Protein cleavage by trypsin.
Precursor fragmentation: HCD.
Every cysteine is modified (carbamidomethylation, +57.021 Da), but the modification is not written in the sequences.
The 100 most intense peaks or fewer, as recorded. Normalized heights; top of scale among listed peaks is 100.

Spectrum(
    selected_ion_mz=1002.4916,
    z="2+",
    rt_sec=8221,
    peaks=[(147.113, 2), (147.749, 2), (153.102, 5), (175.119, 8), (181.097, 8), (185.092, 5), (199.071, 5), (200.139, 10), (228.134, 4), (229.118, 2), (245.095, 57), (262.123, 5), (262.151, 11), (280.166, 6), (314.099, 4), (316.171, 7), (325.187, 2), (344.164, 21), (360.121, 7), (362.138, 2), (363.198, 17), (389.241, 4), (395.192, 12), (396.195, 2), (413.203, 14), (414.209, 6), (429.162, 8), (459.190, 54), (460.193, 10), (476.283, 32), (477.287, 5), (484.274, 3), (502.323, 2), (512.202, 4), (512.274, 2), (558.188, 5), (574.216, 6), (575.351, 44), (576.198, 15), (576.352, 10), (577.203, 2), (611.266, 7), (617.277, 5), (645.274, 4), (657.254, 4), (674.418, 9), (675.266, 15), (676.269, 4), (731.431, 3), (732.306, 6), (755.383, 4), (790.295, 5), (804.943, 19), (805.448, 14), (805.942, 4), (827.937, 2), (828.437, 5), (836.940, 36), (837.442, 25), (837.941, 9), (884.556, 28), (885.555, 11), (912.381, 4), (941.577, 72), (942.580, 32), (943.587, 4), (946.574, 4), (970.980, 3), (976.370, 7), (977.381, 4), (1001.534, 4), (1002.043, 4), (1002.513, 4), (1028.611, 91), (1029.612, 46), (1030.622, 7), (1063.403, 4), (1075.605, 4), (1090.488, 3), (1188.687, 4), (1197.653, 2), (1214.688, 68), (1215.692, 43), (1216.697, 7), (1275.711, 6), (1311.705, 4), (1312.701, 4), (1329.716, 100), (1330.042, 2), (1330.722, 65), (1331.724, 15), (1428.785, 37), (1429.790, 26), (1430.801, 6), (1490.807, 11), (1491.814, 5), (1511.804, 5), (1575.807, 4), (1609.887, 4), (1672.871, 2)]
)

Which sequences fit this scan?
DTDPM(+15.99)VDWSGPLVVLTSR
Posterior probability: 0.99

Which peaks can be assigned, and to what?
1329.716 -> y12+; 1028.611 -> y10+; 941.577 -> y9+; 1214.688 -> y11+; 1330.722 -> y12+ isotope; 245.095 -> int PM(+15.99); 459.190 -> int DPM(+15.99)V; 1029.612 -> y10+ isotope; 575.351 -> y5+; 1215.692 -> y11+ isotope; 1428.785 -> y13+; 836.940 -> y15++; 942.580 -> y9+ isotope; 476.283 -> y4+; 884.556 -> y8+; 1429.790 -> y13+ isotope; 837.442 -> y15++ isotope; 344.164 -> int PM(+15.99)V; 804.943 -> y15-CH4SO++; 363.198 -> y3+; 1331.724 -> y12+ 2nd isotope; 576.198 -> b5+; 675.266 -> b6+; 805.448 -> y15-CH4SO++ isotope; 262.151 -> y2+; 885.555 -> y8+ isotope; 460.193 -> int DPM(+15.99)V isotope; 576.352 -> y5+ isotope; 674.418 -> y6+; 837.941 -> y15++ 2nd isotope; 175.119 -> y1+; 429.162 -> b4+; 976.370 -> b8+; 1216.697 -> y11+ 2nd isotope; 611.266 -> b6-CH4SO+; 360.121 -> int DPM(+15.99); 1030.622 -> y10+ 2nd isotope; 1430.801 -> y13+ 2nd isotope; 732.306 -> int PM(+15.99)VDWS; 199.071 -> b2-H2O+; 790.295 -> b7+; 477.287 -> y4+ isotope; 558.188 -> b5-H2O+; 977.381 -> b8+ isotope; 943.587 -> y9+ 2nd isotope; 1063.403 -> b9+; 1312.701 -> y12-H2O+ isotope; 314.099 -> b3-H2O+; 676.269 -> b6+ isotope; 1311.705 -> y12-H2O+; 805.942 -> y15-CH4SO++ 2nd isotope; 645.274 -> int PM(+15.99)VDW; 512.202 -> b5-CH4SO+; 657.254 -> b6-H2O+; 1575.807 -> y14+; 827.937 -> y15-H2O++; 1197.653 -> y11-NH3+; 1672.871 -> y15+; 362.138 -> int M(+15.99)VD; 577.203 -> b5+ isotope

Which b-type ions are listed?
b4, b5, b6, b7, b8 and b9.

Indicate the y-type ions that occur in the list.
y1, y2, y3, y4, y5, y6, y8, y9, y10, y11, y12, y13, y14 and y15.